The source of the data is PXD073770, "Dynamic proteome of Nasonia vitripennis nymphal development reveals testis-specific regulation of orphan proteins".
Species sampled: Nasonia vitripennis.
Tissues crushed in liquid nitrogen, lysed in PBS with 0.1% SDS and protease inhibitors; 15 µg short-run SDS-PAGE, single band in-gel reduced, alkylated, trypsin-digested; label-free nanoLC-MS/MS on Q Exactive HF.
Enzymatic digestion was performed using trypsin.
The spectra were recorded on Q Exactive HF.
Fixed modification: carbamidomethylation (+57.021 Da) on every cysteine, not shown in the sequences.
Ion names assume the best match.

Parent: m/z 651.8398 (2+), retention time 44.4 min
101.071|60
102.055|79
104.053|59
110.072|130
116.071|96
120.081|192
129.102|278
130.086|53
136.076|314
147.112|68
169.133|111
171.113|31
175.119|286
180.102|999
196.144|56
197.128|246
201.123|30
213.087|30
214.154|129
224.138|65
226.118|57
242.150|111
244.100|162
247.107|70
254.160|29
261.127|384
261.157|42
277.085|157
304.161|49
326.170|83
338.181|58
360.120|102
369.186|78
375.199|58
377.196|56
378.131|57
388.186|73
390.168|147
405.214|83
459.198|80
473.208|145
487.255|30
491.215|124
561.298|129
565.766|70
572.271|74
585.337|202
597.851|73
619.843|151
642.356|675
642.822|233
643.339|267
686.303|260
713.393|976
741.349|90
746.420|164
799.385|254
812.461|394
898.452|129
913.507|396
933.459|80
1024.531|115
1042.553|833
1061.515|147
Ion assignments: 175.119 (y1 +R) | 304.161 (y2 +E) | 375.199 (y3 +A) | 585.337 (y5 +PL) | 642.356 (y6 +G) | 713.393 (y7 +A) | 812.461 (y8 +V) | 913.507 (y9 +T) | 1042.553 (y10 +E) | 261.127 (b2 +LM(+15.99)) | 390.168 (b3 +E) | 491.215 (b4 +T) | 197.128 (b2-CH4SO) | 326.170 (b3-CH4SO) | 473.208 (b4-H2O) | 572.271 (b5-H2O) | 619.843 (parent-CH4SO++) | 171.113 (internal-VA) | 201.123 (internal-TV) | 226.118 (internal-AGP) | 277.085 (internal-M(+15.99)E) | 360.120 (internal-M(+15.99)ET-H2O) | 378.131 (internal-M(+15.99)ET) | 102.055 (imm. E) | 104.053 (imm. M)
Call: LM(+15.99)ETVAGPLAER [0.99]
Mods: oxidation on M2
Theoretical neutral mass: 1301.6649 Da
Error: +0.1 ppm
Cleavages seen: 9 of 11
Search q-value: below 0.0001
Protein: HEAT repeat-containing protein 2 (100124160, A0A7M7LV92)
Location: 215-226
Residues the ladder does not order: L1-M2, P8-L9